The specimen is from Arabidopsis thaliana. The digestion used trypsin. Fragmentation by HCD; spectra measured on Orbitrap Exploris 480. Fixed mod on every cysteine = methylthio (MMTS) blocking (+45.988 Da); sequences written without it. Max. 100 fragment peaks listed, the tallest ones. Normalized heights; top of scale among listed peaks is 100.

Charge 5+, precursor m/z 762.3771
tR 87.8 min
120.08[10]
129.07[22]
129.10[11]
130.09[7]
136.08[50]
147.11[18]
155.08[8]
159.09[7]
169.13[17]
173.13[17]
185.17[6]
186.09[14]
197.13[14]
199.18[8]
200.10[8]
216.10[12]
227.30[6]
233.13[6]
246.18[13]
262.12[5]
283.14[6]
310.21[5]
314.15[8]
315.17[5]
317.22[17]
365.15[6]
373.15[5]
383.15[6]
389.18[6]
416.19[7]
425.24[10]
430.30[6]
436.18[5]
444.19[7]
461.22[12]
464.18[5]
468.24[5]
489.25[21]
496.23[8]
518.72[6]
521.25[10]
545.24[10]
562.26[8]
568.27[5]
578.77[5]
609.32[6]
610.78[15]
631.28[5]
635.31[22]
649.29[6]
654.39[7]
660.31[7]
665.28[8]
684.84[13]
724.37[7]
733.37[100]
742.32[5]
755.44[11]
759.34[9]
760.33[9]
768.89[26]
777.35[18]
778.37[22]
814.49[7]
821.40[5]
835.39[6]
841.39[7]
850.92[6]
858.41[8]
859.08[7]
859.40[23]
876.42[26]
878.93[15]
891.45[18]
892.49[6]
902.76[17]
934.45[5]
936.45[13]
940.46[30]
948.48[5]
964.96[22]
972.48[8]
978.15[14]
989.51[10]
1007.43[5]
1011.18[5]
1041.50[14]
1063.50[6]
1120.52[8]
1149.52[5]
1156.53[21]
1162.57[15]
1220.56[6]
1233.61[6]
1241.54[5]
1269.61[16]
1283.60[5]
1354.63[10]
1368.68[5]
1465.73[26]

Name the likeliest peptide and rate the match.
GAANFTSQVIIMNHPGQIGN[Deamidated]GYAPVLDCHTSHIAVK
Confidence in the match: confident

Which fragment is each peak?
* 733.37 = y13^2
* 136.08 = Imm-Y
* 940.46 = y26^3
* 876.42 = b9
* 768.89 = y14^2
* 1465.73 = y13
* 859.40 = b9-NH3
* 635.31 = y11^2
* 129.07 = b2
* 964.96 = y18^2
* 489.25 = y13^3
* 1156.53 = y10
* 777.35 = b8
* 147.11 = y1
* 169.13 = int(PV-CO)
* 902.76 = y25^3
* 317.22 = y3
* 1269.61 = y11
* 1162.57 = y22^2
* 878.93 = y16^2
* 1041.50 = y9
* 186.09 = int(AN)
* 978.15 = y27^3
* 197.13 = int(PV)
* 936.45 = y17^2
* 246.18 = y2
* 684.84 = y12^2
* 216.10 = int(SQ)
* 461.22 = b5
* 129.10 = y1-H2O
* 755.44 = y7
* 545.24 = b6-NH3
* 989.51 = b10
* 425.24 = int(PVLD)
* 521.25 = y9^2
* 120.08 = Imm-F
* 759.34 = b8-H2O
* 760.33 = b8-NH3
* 972.48 = b10-NH3
* 155.08 = int(PG)
* 858.41 = b9-H2O
* 314.15 = b4
* 200.10 = b3
* 496.23 = int(IMNH)
* 562.26 = b6
* 444.19 = b5-NH3
* 130.09 = y1-NH3
* 654.39 = y6
* 724.37 = y13-H2O^2
* 859.08 = y24^3
* 389.18 = int(GYAP)
* 283.14 = int(PGQ)
* 430.30 = y4
* 383.15 = int(MNH)
* 649.29 = b7
* 578.77 = y10^2
* 1011.18 = y28^3
* 568.27 = int(PGQIGN[Deamidated])
* 310.21 = int(PVL)
* 262.12 = int(NF)
* 315.17 = int(SQV)
* 1368.68 = y12
* 631.28 = b7-H2O

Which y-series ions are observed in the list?
y1, y2, y3, y4, y6, y7, y9, y10, y11, y12, y13, y14, y16, y17, y18, y22, y24, y25, y26, y27 and y28.